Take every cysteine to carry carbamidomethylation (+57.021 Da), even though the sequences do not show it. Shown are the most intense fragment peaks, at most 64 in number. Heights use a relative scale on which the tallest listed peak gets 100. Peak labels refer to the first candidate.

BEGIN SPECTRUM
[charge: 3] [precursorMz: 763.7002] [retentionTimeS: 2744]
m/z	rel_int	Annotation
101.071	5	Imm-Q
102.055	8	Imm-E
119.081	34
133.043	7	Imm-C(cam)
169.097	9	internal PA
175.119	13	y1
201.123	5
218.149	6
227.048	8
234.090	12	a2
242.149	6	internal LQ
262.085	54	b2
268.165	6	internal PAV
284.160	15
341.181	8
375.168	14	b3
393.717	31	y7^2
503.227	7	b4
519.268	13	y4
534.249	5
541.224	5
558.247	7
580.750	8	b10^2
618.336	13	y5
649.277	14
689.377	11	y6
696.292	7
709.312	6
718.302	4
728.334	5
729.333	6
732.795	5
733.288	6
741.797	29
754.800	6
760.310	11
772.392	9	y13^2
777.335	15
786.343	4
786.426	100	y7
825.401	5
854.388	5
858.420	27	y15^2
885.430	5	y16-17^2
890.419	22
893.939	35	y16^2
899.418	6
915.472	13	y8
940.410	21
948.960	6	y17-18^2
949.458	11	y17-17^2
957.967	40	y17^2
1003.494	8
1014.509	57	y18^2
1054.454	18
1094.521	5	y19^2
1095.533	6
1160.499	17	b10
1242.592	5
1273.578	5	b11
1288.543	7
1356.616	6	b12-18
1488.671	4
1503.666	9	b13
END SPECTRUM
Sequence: TCLQAGDREEITEPAVCALR
Confidence: 0.99
Next best: none
Modified residues: only the fixed ones
Molecular formula: C93H157N29O34S2
Precursor mass error: -4.4 ppm
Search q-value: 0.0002
Protein: Catenin beta-like (LOC116295444, A0A6P8I2I0)
Location: 440-459
Observed mass: 2288.079 Da

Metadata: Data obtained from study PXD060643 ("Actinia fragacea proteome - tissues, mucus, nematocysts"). Sampled organism(s): Actinia fragacea. Experimental condition: material: nematocysts; extract: SDT buffer protein extract, trypsin digest. Digested with trypsin. Note that the instrument was Q Exactive HF.